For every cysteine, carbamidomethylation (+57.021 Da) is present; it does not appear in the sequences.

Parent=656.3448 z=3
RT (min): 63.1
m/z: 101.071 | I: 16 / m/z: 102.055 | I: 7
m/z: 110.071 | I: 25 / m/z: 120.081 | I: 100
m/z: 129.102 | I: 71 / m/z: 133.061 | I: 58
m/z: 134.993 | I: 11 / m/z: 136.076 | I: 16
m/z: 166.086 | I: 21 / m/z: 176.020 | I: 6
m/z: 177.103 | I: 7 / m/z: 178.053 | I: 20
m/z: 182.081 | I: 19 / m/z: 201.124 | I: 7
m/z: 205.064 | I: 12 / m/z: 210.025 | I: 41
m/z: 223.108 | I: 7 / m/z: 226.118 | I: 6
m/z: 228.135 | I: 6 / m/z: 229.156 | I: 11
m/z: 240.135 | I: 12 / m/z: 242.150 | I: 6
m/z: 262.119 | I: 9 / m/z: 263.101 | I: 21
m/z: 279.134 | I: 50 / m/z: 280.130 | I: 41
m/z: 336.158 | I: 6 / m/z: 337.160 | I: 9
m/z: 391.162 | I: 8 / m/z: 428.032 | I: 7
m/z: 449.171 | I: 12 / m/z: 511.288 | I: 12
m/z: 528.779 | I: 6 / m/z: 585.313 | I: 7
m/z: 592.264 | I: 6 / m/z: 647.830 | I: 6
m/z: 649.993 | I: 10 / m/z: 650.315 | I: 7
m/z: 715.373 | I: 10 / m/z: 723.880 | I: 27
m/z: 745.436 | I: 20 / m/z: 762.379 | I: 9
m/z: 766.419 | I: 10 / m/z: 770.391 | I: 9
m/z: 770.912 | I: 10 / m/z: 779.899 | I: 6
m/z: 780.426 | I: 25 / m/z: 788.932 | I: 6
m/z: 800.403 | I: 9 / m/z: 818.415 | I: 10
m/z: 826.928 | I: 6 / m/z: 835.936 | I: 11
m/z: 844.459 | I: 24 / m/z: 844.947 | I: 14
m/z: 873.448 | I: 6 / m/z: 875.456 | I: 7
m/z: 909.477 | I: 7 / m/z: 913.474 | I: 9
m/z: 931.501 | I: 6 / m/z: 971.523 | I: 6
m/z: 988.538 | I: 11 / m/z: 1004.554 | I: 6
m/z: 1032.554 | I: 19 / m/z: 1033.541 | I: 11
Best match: FNEKKDILKESNIQFN [confident]
Mods: none
Mass error: -1.7 ppm
Matched intensity: 42%
Cleavages seen: 9 of 15
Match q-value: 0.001
Taxon: Homo sapiens
Residues the ladder does not order: F1-N2, K4-D6, K9-N12
Ions assigned:
- y1, 133.061
- y2, 280.130
- y13++, 788.932
- b2, 262.119
- b3, 391.162
- b6, 762.379
- b7, 875.456
- b8, 988.538
- b12++, 723.880
- b13++, 780.426
- b14++, 844.459
- y2-NH3, 263.101
- y14-NH3++, 844.947
- b8-NH3, 971.523
- b12-NH3++, 715.373
- b14-NH3++, 835.936
- b15-NH3++, 909.477
- Imm-Q, 101.071
- Imm-E, 102.055
- Imm-F, 120.081

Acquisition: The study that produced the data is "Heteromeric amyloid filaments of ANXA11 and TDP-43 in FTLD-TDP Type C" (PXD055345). organism=Homo sapiens. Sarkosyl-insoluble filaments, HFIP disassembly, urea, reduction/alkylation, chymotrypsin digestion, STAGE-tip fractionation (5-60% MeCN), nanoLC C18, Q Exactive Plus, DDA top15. Recorded for this sample: material: prefrontal cortex, sarkosyl-insoluble filament extract; clinical group: FTLD-TDP type C; extract: sarkosyl-insoluble, chymotrypsin digest; fraction: 4. The proteins underwent chymotrypsin digestion. Mass spectrometer Q Exactive Plus, fragmentation HCD.